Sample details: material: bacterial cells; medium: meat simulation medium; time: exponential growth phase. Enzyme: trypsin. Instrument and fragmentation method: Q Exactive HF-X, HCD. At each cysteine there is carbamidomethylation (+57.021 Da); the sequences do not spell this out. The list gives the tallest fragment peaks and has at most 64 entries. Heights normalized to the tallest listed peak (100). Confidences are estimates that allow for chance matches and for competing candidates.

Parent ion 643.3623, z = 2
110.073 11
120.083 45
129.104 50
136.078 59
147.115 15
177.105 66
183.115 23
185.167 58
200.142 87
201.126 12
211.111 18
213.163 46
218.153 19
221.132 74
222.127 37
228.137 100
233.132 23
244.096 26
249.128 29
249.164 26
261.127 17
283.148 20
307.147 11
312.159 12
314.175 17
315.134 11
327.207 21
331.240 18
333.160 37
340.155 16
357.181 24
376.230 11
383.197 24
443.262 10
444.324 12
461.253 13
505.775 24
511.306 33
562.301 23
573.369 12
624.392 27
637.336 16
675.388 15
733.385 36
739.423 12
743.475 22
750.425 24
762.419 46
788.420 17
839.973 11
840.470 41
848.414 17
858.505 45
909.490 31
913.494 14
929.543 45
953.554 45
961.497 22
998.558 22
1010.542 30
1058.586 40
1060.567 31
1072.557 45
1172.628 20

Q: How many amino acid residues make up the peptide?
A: The peptide has 12 residues.

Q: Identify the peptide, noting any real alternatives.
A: INEADVAEIIAK
Match confidence: high

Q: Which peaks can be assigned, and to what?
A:
- 147.115: y1
- 218.153: y2
- 331.240: y3
- 444.324: y4
- 573.369: y5
- 743.475: y7
- 858.505: y8
- 929.543: y9
- 1058.586: y10
- 1172.628: y11
- 228.137: b2
- 357.181: b3
- 129.104: y1-H2O
- 201.126: y2-NH3
- 211.111: b2-NH3
- 340.155: b3-NH3
- 200.142: a2
- 314.175: internal AEI
- 315.134: internal NEA
Probably co-isolated: NIVIDPVMVCK (2+, m/z 644.35): y2 307.147, b3 327.207, y6 733.385, y7 848.414, y8 961.497, y9 1060.567